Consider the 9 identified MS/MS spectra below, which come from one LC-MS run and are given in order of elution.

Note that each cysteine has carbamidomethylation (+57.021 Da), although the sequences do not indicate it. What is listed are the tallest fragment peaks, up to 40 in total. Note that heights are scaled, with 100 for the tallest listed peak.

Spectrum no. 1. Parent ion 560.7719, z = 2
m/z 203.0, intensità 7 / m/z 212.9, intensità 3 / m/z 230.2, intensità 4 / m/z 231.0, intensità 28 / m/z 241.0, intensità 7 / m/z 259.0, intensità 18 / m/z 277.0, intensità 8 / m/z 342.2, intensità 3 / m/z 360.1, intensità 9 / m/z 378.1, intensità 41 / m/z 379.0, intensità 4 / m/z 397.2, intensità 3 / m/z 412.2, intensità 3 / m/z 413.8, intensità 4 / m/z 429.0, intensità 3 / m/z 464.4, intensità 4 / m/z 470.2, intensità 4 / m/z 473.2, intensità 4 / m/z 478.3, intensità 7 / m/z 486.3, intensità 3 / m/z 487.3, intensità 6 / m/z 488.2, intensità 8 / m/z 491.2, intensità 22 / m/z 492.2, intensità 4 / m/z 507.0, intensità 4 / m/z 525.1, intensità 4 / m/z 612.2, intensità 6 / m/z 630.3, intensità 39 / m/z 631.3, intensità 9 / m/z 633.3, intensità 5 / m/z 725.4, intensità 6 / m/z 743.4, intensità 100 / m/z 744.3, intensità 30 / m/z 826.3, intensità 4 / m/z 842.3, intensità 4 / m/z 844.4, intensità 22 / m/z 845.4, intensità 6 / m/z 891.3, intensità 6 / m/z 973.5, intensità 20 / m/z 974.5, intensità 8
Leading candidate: TKEEAAITEE (confident)
Peak assignments:
m/z 203.0, intensità 7 <n/a> / m/z 212.9, intensità 3 <n/a> / m/z 230.2, intensità 4 <b2> / m/z 231.0, intensità 28 <n/a> / m/z 241.0, intensità 7 <n/a> / m/z 259.0, intensità 18 <y2-H2O> / m/z 277.0, intensità 8 <y2> / m/z 342.2, intensità 3 <b3-NH3> / m/z 360.1, intensità 9 <y3-H2O> / m/z 378.1, intensità 41 <y3> / m/z 379.0, intensità 4 <y3 iso1> / m/z 397.2, intensità 3 <n/a> / m/z 412.2, intensità 3 <n/a> / m/z 413.8, intensità 4 <n/a> / m/z 429.0, intensità 3 <n/a> / m/z 464.4, intensità 4 <n/a> / m/z 470.2, intensità 4 <b4-H2O> / m/z 473.2, intensità 4 <y4-H2O> / m/z 478.3, intensità 7 <n/a> / m/z 486.3, intensità 3 <n/a> / m/z 487.3, intensità 6 <n/a> / m/z 488.2, intensità 8 <b4> / m/z 491.2, intensità 22 <y4> / m/z 492.2, intensità 4 <y4 iso1> / m/z 507.0, intensità 4 <n/a> / m/z 525.1, intensità 4 <n/a> / m/z 612.2, intensità 6 <b6-H2O> / m/z 630.3, intensità 39 <b6> / m/z 631.3, intensità 9 <b6 iso1> / m/z 633.3, intensità 5 <y6> / m/z 725.4, intensità 6 <b7-H2O> / m/z 743.4, intensità 100 <b7> / m/z 744.3, intensità 30 <b7 iso1> / m/z 826.3, intensità 4 <b8-H2O> / m/z 842.3, intensità 4 <n/a> / m/z 844.4, intensità 22 <b8> / m/z 845.4, intensità 6 <b8 iso1> / m/z 891.3, intensità 6 <y8> / m/z 973.5, intensità 20 <b9> / m/z 974.5, intensità 8 <b9 iso1>

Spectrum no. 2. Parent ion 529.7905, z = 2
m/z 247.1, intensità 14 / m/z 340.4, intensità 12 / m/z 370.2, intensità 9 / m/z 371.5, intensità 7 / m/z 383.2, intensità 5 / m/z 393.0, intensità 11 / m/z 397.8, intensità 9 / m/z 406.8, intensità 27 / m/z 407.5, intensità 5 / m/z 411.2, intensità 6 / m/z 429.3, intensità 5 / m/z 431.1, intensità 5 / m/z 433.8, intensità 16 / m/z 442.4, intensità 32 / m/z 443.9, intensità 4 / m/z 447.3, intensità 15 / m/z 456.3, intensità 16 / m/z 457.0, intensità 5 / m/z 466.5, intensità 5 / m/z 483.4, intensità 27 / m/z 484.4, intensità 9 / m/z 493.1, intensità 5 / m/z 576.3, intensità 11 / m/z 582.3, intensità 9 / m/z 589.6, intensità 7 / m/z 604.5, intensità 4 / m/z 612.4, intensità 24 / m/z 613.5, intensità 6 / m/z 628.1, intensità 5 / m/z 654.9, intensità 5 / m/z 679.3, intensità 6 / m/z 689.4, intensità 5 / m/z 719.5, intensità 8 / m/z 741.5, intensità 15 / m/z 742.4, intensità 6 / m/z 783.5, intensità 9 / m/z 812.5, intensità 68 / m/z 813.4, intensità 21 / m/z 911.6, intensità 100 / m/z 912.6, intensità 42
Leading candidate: KQLLEEAVE (confident)
Peak assignments:
m/z 247.1, intensità 14 <y2> / m/z 340.4, intensità 12 <n/a> / m/z 370.2, intensità 9 <b3> / m/z 371.5, intensità 7 <n/a> / m/z 383.2, intensità 5 <n/a> / m/z 393.0, intensità 11 <n/a> / m/z 397.8, intensità 9 <n/a> / m/z 406.8, intensità 27 <b7 2+> / m/z 407.5, intensità 5 <n/a> / m/z 411.2, intensità 6 <n/a> / m/z 429.3, intensità 5 <y4-H2O> / m/z 431.1, intensità 5 <n/a> / m/z 433.8, intensità 16 <n/a> / m/z 442.4, intensità 32 <n/a> / m/z 443.9, intensità 4 <n/a> / m/z 447.3, intensità 15 <y4> / m/z 456.3, intensità 16 <b8 2+> / m/z 457.0, intensità 5 <n/a> / m/z 466.5, intensità 5 <n/a> / m/z 483.4, intensità 27 <b4> / m/z 484.4, intensità 9 <b4 iso1> / m/z 493.1, intensità 5 <n/a> / m/z 576.3, intensità 11 <y5> / m/z 582.3, intensità 9 <n/a> / m/z 589.6, intensità 7 <n/a> / m/z 604.5, intensità 4 <n/a> / m/z 612.4, intensità 24 <b5> / m/z 613.5, intensità 6 <b5 iso1> / m/z 628.1, intensità 5 <n/a> / m/z 654.9, intensità 5 <n/a> / m/z 679.3, intensità 6 <n/a> / m/z 689.4, intensità 5 <y6> / m/z 719.5, intensità 8 <n/a> / m/z 741.5, intensità 15 <b6> / m/z 742.4, intensità 6 <b6 iso1> / m/z 783.5, intensità 9 <n/a> / m/z 812.5, intensità 68 <b7> / m/z 813.4, intensità 21 <b7 iso1> / m/z 911.6, intensità 100 <b8> / m/z 912.6, intensità 42 <b8 iso1>

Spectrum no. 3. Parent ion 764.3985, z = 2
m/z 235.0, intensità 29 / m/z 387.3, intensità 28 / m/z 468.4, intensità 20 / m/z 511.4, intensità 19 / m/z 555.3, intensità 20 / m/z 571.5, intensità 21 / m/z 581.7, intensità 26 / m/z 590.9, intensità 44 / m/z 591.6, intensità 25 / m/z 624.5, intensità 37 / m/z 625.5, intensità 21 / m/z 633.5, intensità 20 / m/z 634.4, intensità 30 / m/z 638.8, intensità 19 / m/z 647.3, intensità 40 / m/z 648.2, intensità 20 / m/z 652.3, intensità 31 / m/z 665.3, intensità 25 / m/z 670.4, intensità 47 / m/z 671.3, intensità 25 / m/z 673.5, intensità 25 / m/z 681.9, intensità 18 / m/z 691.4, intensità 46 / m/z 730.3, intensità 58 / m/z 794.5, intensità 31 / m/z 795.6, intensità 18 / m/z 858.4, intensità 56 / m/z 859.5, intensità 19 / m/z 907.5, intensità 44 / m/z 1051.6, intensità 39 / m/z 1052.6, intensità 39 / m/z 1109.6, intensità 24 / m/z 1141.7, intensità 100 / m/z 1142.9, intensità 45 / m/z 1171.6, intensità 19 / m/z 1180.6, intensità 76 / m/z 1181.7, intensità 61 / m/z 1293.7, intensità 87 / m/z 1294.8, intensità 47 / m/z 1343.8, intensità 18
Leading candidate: AISDPSVKGPVEISE (confident)
Peak assignments:
m/z 235.0, intensità 29 <y2> / m/z 387.3, intensità 28 <b4> / m/z 468.4, intensità 20 <n/a> / m/z 511.4, intensità 19 <n/a> / m/z 555.3, intensità 20 <n/a> / m/z 571.5, intensità 21 <y11 2+ or b6> / m/z 581.7, intensità 26 <n/a> / m/z 590.9, intensità 44 <b12 2+> / m/z 591.6, intensità 25 <n/a> / m/z 624.5, intensità 37 <n/a> / m/z 625.5, intensità 21 <n/a> / m/z 633.5, intensità 20 <n/a> / m/z 634.4, intensità 30 <n/a> / m/z 638.8, intensità 19 <n/a> / m/z 647.3, intensità 40 <n/a> / m/z 648.2, intensità 20 <n/a> / m/z 652.3, intensità 31 <b7-H2O> / m/z 665.3, intensità 25 <n/a> / m/z 670.4, intensità 47 <b7> / m/z 671.3, intensità 25 <b7 iso1> / m/z 673.5, intensità 25 <y6> / m/z 681.9, intensità 18 <n/a> / m/z 691.4, intensità 46 <n/a> / m/z 730.3, intensità 58 <y7> / m/z 794.5, intensità 31 <n/a> / m/z 795.6, intensità 18 <n/a> / m/z 858.4, intensità 56 <y8> / m/z 859.5, intensità 19 <y8 iso1> / m/z 907.5, intensità 44 <n/a> / m/z 1051.6, intensità 39 <b11> / m/z 1052.6, intensità 39 <n/a> / m/z 1109.6, intensità 24 <n/a> / m/z 1141.7, intensità 100 <y11> / m/z 1142.9, intensità 45 <y11 iso1> / m/z 1171.6, intensità 19 <n/a> / m/z 1180.6, intensità 76 <b12> / m/z 1181.7, intensità 61 <b12 iso1> / m/z 1293.7, intensità 87 <b13> / m/z 1294.8, intensità 47 <b13 iso1> / m/z 1343.8, intensità 18 <y13>

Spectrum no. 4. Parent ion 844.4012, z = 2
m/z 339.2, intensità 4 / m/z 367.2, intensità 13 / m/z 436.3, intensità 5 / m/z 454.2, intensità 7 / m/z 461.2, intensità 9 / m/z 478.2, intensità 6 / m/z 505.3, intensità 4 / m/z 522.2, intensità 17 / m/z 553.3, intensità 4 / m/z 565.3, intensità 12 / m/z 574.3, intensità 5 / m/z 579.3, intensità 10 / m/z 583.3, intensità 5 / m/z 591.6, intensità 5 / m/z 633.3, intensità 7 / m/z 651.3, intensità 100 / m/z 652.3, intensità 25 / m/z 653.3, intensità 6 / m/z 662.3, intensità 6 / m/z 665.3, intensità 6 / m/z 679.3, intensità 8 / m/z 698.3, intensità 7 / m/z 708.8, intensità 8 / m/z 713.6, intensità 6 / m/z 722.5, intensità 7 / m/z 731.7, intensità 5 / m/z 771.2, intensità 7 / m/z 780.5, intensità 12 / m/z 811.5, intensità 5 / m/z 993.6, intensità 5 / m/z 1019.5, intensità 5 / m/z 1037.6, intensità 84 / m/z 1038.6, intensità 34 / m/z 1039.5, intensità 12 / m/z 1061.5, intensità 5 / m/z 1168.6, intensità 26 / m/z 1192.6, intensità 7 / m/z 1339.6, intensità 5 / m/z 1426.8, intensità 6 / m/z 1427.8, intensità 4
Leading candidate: [Acetyl]-SRSYDSRTTIFSPE (probable)
Peak assignments:
m/z 339.2, intensità 4 <n/a> / m/z 367.2, intensità 13 <n/a> / m/z 436.3, intensità 5 <n/a> / m/z 454.2, intensità 7 <n/a> / m/z 461.2, intensità 9 <y4-H2O> / m/z 478.2, intensità 6 <n/a> / m/z 505.3, intensità 4 <n/a> / m/z 522.2, intensità 17 <n/a> / m/z 553.3, intensità 4 <n/a> / m/z 565.3, intensità 12 <n/a> / m/z 574.3, intensità 5 <y5-H2O> / m/z 579.3, intensità 10 <n/a> / m/z 583.3, intensità 5 <n/a> / m/z 591.6, intensità 5 <n/a> / m/z 633.3, intensità 7 <b5-H2O> / m/z 651.3, intensità 100 <b5> / m/z 652.3, intensità 25 <b5 iso1> / m/z 653.3, intensità 6 <n/a> / m/z 662.3, intensità 6 <n/a> / m/z 665.3, intensità 6 <n/a> / m/z 679.3, intensità 8 <b11 2+> / m/z 698.3, intensità 7 <n/a> / m/z 708.8, intensità 8 <n/a> / m/z 713.6, intensità 6 <n/a> / m/z 722.5, intensità 7 <n/a> / m/z 731.7, intensità 5 <n/a> / m/z 771.2, intensità 7 <n/a> / m/z 780.5, intensità 12 <n/a> / m/z 811.5, intensità 5 <n/a> / m/z 993.6, intensità 5 <n/a> / m/z 1019.5, intensità 5 <y9-H2O> / m/z 1037.6, intensità 84 <y9> / m/z 1038.6, intensità 34 <y9 iso1> / m/z 1039.5, intensità 12 <n/a> / m/z 1061.5, intensità 5 <n/a> / m/z 1168.6, intensità 26 <n/a> / m/z 1192.6, intensità 7 <b10-NH3> / m/z 1339.6, intensità 5 <b11-NH3> / m/z 1426.8, intensità 6 <b12-NH3> / m/z 1427.8, intensità 4 <b12-NH3 iso1>

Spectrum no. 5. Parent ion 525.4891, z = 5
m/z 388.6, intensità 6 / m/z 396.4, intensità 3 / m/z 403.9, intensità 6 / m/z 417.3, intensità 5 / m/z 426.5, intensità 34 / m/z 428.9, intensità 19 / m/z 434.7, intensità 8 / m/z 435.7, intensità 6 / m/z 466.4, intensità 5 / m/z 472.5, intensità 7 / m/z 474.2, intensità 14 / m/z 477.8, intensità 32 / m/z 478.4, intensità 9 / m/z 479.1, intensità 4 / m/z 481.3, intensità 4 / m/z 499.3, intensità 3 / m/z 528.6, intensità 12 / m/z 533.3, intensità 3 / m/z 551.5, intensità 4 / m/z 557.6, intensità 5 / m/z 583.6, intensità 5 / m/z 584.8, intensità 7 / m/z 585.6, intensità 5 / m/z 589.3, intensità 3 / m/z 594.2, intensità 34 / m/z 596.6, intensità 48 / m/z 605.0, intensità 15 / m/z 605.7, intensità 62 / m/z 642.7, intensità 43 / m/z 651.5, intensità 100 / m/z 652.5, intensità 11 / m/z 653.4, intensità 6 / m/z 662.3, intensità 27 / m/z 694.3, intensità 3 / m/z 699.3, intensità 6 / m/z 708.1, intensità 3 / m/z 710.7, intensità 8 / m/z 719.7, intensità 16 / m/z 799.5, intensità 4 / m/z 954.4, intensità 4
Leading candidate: VIKKSLNDLPTIDMTPYAEKPIH (probable)
Peak assignments:
m/z 388.6, intensità 6 <n/a> / m/z 396.4, intensità 3 <n/a> / m/z 403.9, intensità 6 <n/a> / m/z 417.3, intensità 5 <n/a> / m/z 426.5, intensità 34 <n/a> / m/z 428.9, intensità 19 <n/a> / m/z 434.7, intensità 8 <n/a> / m/z 435.7, intensità 6 <n/a> / m/z 466.4, intensità 5 <n/a> / m/z 472.5, intensità 7 <n/a> / m/z 474.2, intensità 14 <n/a> / m/z 477.8, intensità 32 <y8 2+> / m/z 478.4, intensità 9 <n/a> / m/z 479.1, intensità 4 <n/a> / m/z 481.3, intensità 4 <n/a> / m/z 499.3, intensità 3 <n/a> / m/z 528.6, intensità 12 <y9 2+ or a5> / m/z 533.3, intensità 3 <n/a> / m/z 551.5, intensità 4 <n/a> / m/z 557.6, intensità 5 <n/a> / m/z 583.6, intensità 5 <n/a> / m/z 584.8, intensità 7 <n/a> / m/z 585.6, intensità 5 <n/a> / m/z 589.3, intensità 3 <n/a> / m/z 594.2, intensità 34 <n/a> / m/z 596.6, intensità 48 <b11-H2O 2+> / m/z 605.0, intensità 15 <n/a> / m/z 605.7, intensità 62 <b11 2+> / m/z 642.7, intensità 43 <n/a> / m/z 651.5, intensità 100 <y11 2+> / m/z 652.5, intensità 11 <n/a> / m/z 653.4, intensità 6 <n/a> / m/z 662.3, intensità 27 <b12 2+> / m/z 694.3, intensità 3 <y6> / m/z 699.3, intensità 6 <n/a> / m/z 708.1, intensità 3 <y12 2+> / m/z 710.7, intensità 8 <b13-H2O 2+ or b19 3+> / m/z 719.7, intensità 16 <b13 2+> / m/z 799.5, intensità 4 <n/a> / m/z 954.4, intensità 4 <y8>

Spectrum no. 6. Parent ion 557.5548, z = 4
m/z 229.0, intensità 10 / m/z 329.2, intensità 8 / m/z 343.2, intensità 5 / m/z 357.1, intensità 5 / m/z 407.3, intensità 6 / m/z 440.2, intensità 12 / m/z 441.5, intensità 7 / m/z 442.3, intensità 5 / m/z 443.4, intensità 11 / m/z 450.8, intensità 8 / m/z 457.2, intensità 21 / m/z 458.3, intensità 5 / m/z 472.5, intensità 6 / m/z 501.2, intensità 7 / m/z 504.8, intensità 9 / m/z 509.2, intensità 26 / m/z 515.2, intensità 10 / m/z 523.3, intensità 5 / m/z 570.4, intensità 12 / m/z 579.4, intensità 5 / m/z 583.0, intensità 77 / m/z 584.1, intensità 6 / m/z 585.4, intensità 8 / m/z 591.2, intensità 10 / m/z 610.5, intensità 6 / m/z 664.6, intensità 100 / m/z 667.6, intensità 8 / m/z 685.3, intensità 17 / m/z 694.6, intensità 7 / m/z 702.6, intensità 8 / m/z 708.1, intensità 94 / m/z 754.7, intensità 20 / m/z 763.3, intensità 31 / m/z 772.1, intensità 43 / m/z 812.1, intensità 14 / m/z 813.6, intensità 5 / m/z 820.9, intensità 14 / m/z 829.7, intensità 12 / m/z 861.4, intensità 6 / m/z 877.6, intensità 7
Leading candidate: KSIQLDQSYGVSSKFKGILE (probable)
Peak assignments:
m/z 229.0, intensità 10 <b4 2+> / m/z 329.2, intensità 8 <b3> / m/z 343.2, intensità 5 <b6 2+> / m/z 357.1, intensità 5 <n/a> / m/z 407.3, intensità 6 <b7 2+> / m/z 440.2, intensità 12 <b4-NH3> / m/z 441.5, intensità 7 <n/a> / m/z 442.3, intensità 5 <n/a> / m/z 443.4, intensità 11 <y12 3+> / m/z 450.8, intensità 8 <b8 2+> / m/z 457.2, intensità 21 <b4> / m/z 458.3, intensità 5 <b4 iso1> / m/z 472.5, intensità 6 <n/a> / m/z 501.2, intensità 7 <n/a> / m/z 504.8, intensità 9 <y9 2+> / m/z 509.2, intensità 26 <n/a> / m/z 515.2, intensità 10 <y14 3+> / m/z 523.3, intensità 5 <n/a> / m/z 570.4, intensità 12 <b5> / m/z 579.4, intensità 5 <n/a> / m/z 583.0, intensità 77 <y11 2+> / m/z 584.1, intensità 6 <n/a> / m/z 585.4, intensità 8 <n/a> / m/z 591.2, intensità 10 <y16 3+> / m/z 610.5, intensità 6 <b11 2+> / m/z 664.6, intensità 100 <y12 2+> / m/z 667.6, intensità 8 <n/a> / m/z 685.3, intensità 17 <b6> / m/z 694.6, intensità 7 <n/a> / m/z 702.6, intensità 8 <n/a> / m/z 708.1, intensità 94 <y13 2+> / m/z 754.7, intensità 20 <n/a> / m/z 763.3, intensità 31 <n/a> / m/z 772.1, intensità 43 <y14 2+> / m/z 812.1, intensità 14 <n/a> / m/z 813.6, intensità 5 <b7> / m/z 820.9, intensità 14 <n/a> / m/z 829.7, intensità 12 <y15 2+> / m/z 861.4, intensità 6 <n/a> / m/z 877.6, intensità 7 <n/a>

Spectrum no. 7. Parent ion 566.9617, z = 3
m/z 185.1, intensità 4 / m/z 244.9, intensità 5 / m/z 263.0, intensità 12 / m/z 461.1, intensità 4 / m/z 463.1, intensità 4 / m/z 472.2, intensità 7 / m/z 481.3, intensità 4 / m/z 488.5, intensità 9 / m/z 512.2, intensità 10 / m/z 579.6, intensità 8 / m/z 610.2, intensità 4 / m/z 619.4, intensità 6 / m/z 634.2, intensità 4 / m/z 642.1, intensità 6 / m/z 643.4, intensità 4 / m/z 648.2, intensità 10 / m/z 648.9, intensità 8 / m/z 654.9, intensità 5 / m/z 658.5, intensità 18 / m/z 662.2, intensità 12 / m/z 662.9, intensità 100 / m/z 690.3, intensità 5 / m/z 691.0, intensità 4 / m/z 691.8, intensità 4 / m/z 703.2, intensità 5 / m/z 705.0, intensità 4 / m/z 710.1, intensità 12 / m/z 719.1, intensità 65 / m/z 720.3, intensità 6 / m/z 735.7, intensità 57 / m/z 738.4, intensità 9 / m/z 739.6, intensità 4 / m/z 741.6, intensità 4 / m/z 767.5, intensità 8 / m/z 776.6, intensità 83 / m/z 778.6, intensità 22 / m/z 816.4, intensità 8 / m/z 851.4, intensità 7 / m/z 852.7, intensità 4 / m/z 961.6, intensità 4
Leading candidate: GAKQSFTQLKSFLDE (confident)
Peak assignments:
m/z 185.1, intensità 4 <n/a> / m/z 244.9, intensità 5 <n/a> / m/z 263.0, intensità 12 <y2> / m/z 461.1, intensità 4 <n/a> / m/z 463.1, intensità 4 <n/a> / m/z 472.2, intensità 7 <b5> / m/z 481.3, intensità 4 <n/a> / m/z 488.5, intensità 9 <n/a> / m/z 512.2, intensità 10 <n/a> / m/z 579.6, intensità 8 <n/a> / m/z 610.2, intensità 4 <y5> / m/z 619.4, intensità 6 <b6> / m/z 634.2, intensità 4 <n/a> / m/z 642.1, intensità 6 <n/a> / m/z 643.4, intensità 4 <n/a> / m/z 648.2, intensità 10 <n/a> / m/z 648.9, intensità 8 <y11-H2O 2+> / m/z 654.9, intensità 5 <n/a> / m/z 658.5, intensità 18 <n/a> / m/z 662.2, intensità 12 <b12 2+> / m/z 662.9, intensità 100 <n/a> / m/z 690.3, intensità 5 <n/a> / m/z 691.0, intensità 4 <n/a> / m/z 691.8, intensità 4 <n/a> / m/z 703.2, intensità 5 <n/a> / m/z 705.0, intensità 4 <n/a> / m/z 710.1, intensità 12 <b13-H2O 2+> / m/z 719.1, intensità 65 <b13 2+> / m/z 720.3, intensità 6 <n/a> / m/z 735.7, intensità 57 <n/a> / m/z 738.4, intensità 9 <y6> / m/z 739.6, intensità 4 <y6 iso1> / m/z 741.6, intensità 4 <n/a> / m/z 767.5, intensità 8 <b14-H2O 2+> / m/z 776.6, intensità 83 <b14 2+> / m/z 778.6, intensità 22 <n/a> / m/z 816.4, intensità 8 <n/a> / m/z 851.4, intensità 7 <y7> / m/z 852.7, intensità 4 <n/a> / m/z 961.6, intensità 4 <b9>

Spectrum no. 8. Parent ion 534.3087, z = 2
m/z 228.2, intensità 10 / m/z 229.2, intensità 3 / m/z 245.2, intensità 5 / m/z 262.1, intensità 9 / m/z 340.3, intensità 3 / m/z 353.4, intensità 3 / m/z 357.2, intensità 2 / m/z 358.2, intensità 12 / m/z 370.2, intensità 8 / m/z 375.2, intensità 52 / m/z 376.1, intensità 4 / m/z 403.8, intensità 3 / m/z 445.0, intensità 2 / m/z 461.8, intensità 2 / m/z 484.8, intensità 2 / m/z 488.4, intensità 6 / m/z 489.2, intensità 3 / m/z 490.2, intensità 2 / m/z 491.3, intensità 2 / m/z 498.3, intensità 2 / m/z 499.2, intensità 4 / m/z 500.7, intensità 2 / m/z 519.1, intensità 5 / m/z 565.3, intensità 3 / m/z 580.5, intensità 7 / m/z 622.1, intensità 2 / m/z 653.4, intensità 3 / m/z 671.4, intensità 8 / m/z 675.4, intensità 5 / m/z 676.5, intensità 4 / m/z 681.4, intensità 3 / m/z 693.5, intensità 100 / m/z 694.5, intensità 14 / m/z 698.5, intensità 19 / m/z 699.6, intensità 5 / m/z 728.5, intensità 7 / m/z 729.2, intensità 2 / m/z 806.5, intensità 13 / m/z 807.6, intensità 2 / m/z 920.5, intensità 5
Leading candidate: QLQPLILNE (confident)
Peak assignments:
m/z 228.2, intensità 10 <n/a> / m/z 229.2, intensità 3 <n/a> / m/z 245.2, intensità 5 <y2-NH3> / m/z 262.1, intensità 9 <y2> / m/z 340.3, intensità 3 <n/a> / m/z 353.4, intensità 3 <n/a> / m/z 357.2, intensità 2 <y3-H2O> / m/z 358.2, intensità 12 <y3-NH3> / m/z 370.2, intensità 8 <b3> / m/z 375.2, intensità 52 <y3> / m/z 376.1, intensità 4 <y3 iso1> / m/z 403.8, intensità 3 <n/a> / m/z 445.0, intensità 2 <n/a> / m/z 461.8, intensità 2 <n/a> / m/z 484.8, intensità 2 <n/a> / m/z 488.4, intensità 6 <y4> / m/z 489.2, intensità 3 <n/a> / m/z 490.2, intensità 2 <n/a> / m/z 491.3, intensità 2 <n/a> / m/z 498.3, intensità 2 <n/a> / m/z 499.2, intensità 4 <n/a> / m/z 500.7, intensità 2 <n/a> / m/z 519.1, intensità 5 <n/a> / m/z 565.3, intensità 3 <n/a> / m/z 580.5, intensità 7 <n/a> / m/z 622.1, intensità 2 <n/a> / m/z 653.4, intensità 3 <n/a> / m/z 671.4, intensità 8 <n/a> / m/z 675.4, intensità 5 <b6-H2O> / m/z 676.5, intensità 4 <n/a> / m/z 681.4, intensità 3 <y6-NH3> / m/z 693.5, intensità 100 <b6> / m/z 694.5, intensità 14 <b6 iso1> / m/z 698.5, intensità 19 <y6> / m/z 699.6, intensità 5 <y6 iso1> / m/z 728.5, intensità 7 <n/a> / m/z 729.2, intensità 2 <n/a> / m/z 806.5, intensità 13 <b7> / m/z 807.6, intensità 2 <b7 iso1> / m/z 920.5, intensità 5 <b8>

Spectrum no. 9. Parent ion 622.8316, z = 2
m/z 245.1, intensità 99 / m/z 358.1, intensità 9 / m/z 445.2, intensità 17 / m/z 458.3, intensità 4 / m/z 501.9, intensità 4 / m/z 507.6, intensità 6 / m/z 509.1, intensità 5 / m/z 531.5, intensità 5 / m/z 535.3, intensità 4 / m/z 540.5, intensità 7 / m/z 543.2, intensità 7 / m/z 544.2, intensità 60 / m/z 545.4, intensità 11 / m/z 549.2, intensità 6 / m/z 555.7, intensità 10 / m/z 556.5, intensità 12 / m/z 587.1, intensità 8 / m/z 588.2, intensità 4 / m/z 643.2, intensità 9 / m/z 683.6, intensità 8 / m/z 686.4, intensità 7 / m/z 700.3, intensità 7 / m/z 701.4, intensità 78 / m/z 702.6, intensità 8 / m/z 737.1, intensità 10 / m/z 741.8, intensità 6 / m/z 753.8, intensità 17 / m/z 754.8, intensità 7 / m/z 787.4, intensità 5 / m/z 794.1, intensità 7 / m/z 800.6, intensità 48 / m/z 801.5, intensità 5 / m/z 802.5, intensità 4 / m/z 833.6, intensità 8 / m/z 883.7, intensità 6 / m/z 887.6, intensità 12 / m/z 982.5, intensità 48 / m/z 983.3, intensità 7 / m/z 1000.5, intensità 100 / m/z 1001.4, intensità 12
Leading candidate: LLCASGVVSLPE (confident)
Peak assignments:
m/z 245.1, intensità 99 <y2> / m/z 358.1, intensità 9 <y3> / m/z 445.2, intensità 17 <y4> / m/z 458.3, intensità 4 <b4> / m/z 501.9, intensità 4 <n/a> / m/z 507.6, intensità 6 <n/a> / m/z 509.1, intensità 5 <n/a> / m/z 531.5, intensità 5 <n/a> / m/z 535.3, intensità 4 <n/a> / m/z 540.5, intensità 7 <n/a> / m/z 543.2, intensità 7 <n/a> / m/z 544.2, intensità 60 <y5> / m/z 545.4, intensità 11 <n/a> / m/z 549.2, intensità 6 <n/a> / m/z 555.7, intensità 10 <n/a> / m/z 556.5, intensità 12 <n/a> / m/z 587.1, intensità 8 <n/a> / m/z 588.2, intensità 4 <n/a> / m/z 643.2, intensità 9 <y6> / m/z 683.6, intensità 8 <n/a> / m/z 686.4, intensità 7 <n/a> / m/z 700.3, intensità 7 <y7> / m/z 701.4, intensità 78 <b7> / m/z 702.6, intensità 8 <n/a> / m/z 737.1, intensità 10 <n/a> / m/z 741.8, intensità 6 <n/a> / m/z 753.8, intensità 17 <n/a> / m/z 754.8, intensità 7 <n/a> / m/z 787.4, intensità 5 <y8> / m/z 794.1, intensità 7 <n/a> / m/z 800.6, intensità 48 <b8> / m/z 801.5, intensità 5 <b8 iso1> / m/z 802.5, intensità 4 <n/a> / m/z 833.6, intensità 8 <n/a> / m/z 883.7, intensità 6 <n/a> / m/z 887.6, intensità 12 <b9> / m/z 982.5, intensità 48 <b10-H2O> / m/z 983.3, intensità 7 <b10-H2O iso1> / m/z 1000.5, intensità 100 <b10> / m/z 1001.4, intensità 12 <b10 iso1>

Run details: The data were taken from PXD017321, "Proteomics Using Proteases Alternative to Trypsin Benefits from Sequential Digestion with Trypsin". The sample comes from Schizosaccharomyces pombe OY26. The study compares proteases alternative to trypsin (elastase, AspN, GluC, chymotrypsin, proteinase K), alone or in sequential digestion with trypsin, for protein identification and sequence coverage in fission yeast whole cell lysates. The runs deposited here are replicate digests of one lysate with AspN or GluC. Sample conditions: strain: oy26; material: whole cell lysate; extract: in-gel digest with GluC. Cleavage enzyme: Glu-C. Setup: LTQ Orbitrap Elite, CID. Expect fragment mass errors of up to 0.5 m/z.